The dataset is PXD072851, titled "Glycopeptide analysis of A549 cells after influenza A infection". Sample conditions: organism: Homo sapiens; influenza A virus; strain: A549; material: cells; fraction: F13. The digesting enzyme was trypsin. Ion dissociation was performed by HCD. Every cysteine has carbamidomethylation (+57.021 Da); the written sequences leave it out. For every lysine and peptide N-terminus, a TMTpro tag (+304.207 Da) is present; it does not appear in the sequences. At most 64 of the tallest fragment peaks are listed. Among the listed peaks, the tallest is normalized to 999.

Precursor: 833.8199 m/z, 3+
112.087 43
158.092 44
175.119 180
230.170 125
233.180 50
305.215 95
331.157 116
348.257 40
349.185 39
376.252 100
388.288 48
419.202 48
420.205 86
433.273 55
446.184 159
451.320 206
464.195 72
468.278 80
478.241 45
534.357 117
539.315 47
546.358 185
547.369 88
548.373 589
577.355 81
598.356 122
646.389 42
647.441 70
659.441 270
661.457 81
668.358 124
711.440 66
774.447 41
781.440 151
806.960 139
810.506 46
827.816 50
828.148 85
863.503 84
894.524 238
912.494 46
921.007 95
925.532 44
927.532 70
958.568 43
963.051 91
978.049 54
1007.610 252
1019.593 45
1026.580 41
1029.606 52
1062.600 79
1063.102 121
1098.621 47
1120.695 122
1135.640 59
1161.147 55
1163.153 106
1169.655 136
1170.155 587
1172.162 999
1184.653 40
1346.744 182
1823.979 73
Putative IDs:
1. AGLLPSGPRPGYAAIQALLSSR: 99%
Calculated mass: 2498.4294 Da | Mass error: +3.4 ppm | Explained intensity: 32% | Bond coverage: 14 of 21 | Protein: NADPH:adrenodoxin oxidoreductase, mitochondrial (FDXR, P22570) | Location: 427-448 | Taxon: Homo sapiens | Observed mass: 2498.438 Da | Stretches of unproven order: P5-R9, P10-Y12
Identified fragments:
112.087 43 imm. R-NH3
158.092 44 y1-NH3
175.119 180 y1
230.170 125 ?
233.180 50 ?
305.215 95 cleaved tag
331.157 116 ?
348.257 40 a1
349.185 39 y3
376.252 100 b1
388.288 48 ?
419.202 48 ?
420.205 86 ?
433.273 55 b2
446.184 159 ?
451.320 206 ?
464.195 72 ?
468.278 80 ?
478.241 45 ?
534.357 117 ?
539.315 47 ?
546.358 185 b3
547.369 88 ?
548.373 589 ?
577.355 81 b9++
598.356 122 ?
646.389 42 y6
647.441 70 ?
659.441 270 b4
661.457 81 ?
668.358 124 ?
711.440 66 ?
774.447 41 y7
781.440 151 ?
806.960 139 b14++
810.506 46 ?
827.816 50 precursor-H2O+++
828.148 85 precursor-NH3+++
863.503 84 b15++
894.524 238 ?
912.494 46 y18-NH3++
921.007 95 y18++
925.532 44 ?
927.532 70 b16++
958.568 43 y9
963.051 91 b17++
978.049 54 ?
1007.610 252 ?
1019.593 45 b18++
1026.580 41 ?
1029.606 52 y10
1062.600 79 y21++
1063.102 121 y21++ isotope
1098.621 47 ?
1120.695 122 ?
1135.640 59 ?
1161.147 55 ?
1163.153 106 ?
1169.655 136 ?
1170.155 587 ?
1172.162 999 ?
1184.653 40 ?
1346.744 182 y13
1823.979 73 y18-NH3
Further peaks fit a co-eluting peptide: YAELLLIPK (2+), giving 451.320 [y1] | 539.315 [b2] | 548.373 [y2] | 661.457 [y3] | 668.358 [b3] | 781.440 [b4] | 894.524 [b5] | 1007.610 [b6] | 1120.695 [b7]